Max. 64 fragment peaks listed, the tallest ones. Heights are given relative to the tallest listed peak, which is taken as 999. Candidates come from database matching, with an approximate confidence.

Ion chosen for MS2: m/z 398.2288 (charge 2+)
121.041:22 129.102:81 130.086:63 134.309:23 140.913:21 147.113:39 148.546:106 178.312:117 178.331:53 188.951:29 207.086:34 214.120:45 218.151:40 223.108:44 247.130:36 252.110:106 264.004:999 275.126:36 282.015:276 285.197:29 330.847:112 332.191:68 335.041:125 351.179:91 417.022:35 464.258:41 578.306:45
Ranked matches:
1) HNVLNAK, probability 99%
Formula: C34H58N12O10; Calculated mass: 794.4399 Da; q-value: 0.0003
Assignments:
  252.110 b2
  351.179 b3
  129.102 y1-H2O
  332.191 y3
  130.086 y1-NH3
  578.306 b5
  464.258 b4
  218.151 y2
  147.113 y1

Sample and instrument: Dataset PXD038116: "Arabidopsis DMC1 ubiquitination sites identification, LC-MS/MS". The protease used was trypsin. These spectra were measured on Orbitrap Fusion Lumos.